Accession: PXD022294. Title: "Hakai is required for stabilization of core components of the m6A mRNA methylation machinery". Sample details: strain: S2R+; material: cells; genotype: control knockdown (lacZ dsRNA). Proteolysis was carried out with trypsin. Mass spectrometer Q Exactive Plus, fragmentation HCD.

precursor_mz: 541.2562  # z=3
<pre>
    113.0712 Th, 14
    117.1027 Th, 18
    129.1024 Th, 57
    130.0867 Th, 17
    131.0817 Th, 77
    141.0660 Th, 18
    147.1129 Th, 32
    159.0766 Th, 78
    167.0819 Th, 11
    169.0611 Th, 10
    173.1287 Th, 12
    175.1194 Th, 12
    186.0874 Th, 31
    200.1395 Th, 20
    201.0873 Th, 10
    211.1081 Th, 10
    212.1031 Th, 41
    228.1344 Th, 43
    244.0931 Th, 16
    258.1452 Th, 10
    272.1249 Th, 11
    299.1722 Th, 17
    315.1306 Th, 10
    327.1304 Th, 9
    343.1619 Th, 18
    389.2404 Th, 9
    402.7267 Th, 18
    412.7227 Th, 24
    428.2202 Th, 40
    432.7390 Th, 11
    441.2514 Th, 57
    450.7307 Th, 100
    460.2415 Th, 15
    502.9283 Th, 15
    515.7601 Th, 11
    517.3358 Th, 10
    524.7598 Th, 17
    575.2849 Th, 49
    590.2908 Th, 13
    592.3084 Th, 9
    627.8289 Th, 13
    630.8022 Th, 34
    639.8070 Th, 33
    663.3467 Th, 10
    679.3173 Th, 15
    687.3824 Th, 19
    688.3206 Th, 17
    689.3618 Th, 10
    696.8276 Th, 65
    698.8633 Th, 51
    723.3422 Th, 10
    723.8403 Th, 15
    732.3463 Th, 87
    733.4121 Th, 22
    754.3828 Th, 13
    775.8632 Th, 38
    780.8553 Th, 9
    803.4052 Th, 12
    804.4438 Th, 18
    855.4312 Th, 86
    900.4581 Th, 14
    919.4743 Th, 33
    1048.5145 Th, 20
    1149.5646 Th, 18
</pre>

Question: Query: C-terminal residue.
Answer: Lysine, i.e. K.

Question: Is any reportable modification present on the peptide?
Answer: No, none to report.

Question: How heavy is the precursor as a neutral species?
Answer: 1620.747 Da, i.e. (m/z − 1.00728) × 3.

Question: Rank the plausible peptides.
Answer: ASANETEDASEKLEK
Conf.: confident

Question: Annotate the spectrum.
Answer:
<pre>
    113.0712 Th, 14 none
    117.1027 Th, 18 none
    129.1024 Th, 57 y1-H2O
    130.0867 Th, 17 y1-NH3
    131.0817 Th, 77 a2
    141.0660 Th, 18 b2-H2O
    147.1129 Th, 32 y1
    159.0766 Th, 78 b2
    167.0819 Th, 11 none
    169.0611 Th, 10 none
    173.1287 Th, 12 none
    175.1194 Th, 12 none
    186.0874 Th, 31 internal AN
    200.1395 Th, 20 none
    201.0873 Th, 10 none
    211.1081 Th, 10 none
    212.1031 Th, 41 b3-H2O
    228.1344 Th, 43 none
    244.0931 Th, 16 internal NE
    258.1452 Th, 10 y2-H2O
    272.1249 Th, 11 none
    299.1722 Th, 17 none
    315.1306 Th, 10 internal ANE
    327.1304 Th, 9 b4-NH3
    343.1619 Th, 18 none
    389.2404 Th, 9 y3
    402.7267 Th, 18 y7++
    412.7227 Th, 24 none
    428.2202 Th, 40 none
    432.7390 Th, 11 none
    441.2514 Th, 57 none
    450.7307 Th, 100 none
    460.2415 Th, 15 y8++
    502.9283 Th, 15 none
    515.7601 Th, 11 y9-H2O++
    517.3358 Th, 10 y4
    524.7598 Th, 17 y9++
    575.2849 Th, 49 y10++
    590.2908 Th, 13 none
    592.3084 Th, 9 none
    627.8289 Th, 13 none
    630.8022 Th, 34 y11-H2O++
    639.8070 Th, 33 y11++
    663.3467 Th, 10 none
    679.3173 Th, 15 none
    687.3824 Th, 19 none
    688.3206 Th, 17 y12-NH3++
    689.3618 Th, 10 none
    696.8276 Th, 65 y12++
    698.8633 Th, 51 none
    723.3422 Th, 10 y13-H2O++
    723.8403 Th, 15 y13-NH3++
    732.3463 Th, 87 y13++
    733.4121 Th, 22 y6
    754.3828 Th, 13 none
    775.8632 Th, 38 y14++
    780.8553 Th, 9 none
    803.4052 Th, 12 none
    804.4438 Th, 18 y7
    855.4312 Th, 86 none
    900.4581 Th, 14 none
    919.4743 Th, 33 y8
    1048.5145 Th, 20 y9
    1149.5646 Th, 18 y10
</pre>

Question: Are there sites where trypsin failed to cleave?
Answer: 1 in total, after K12.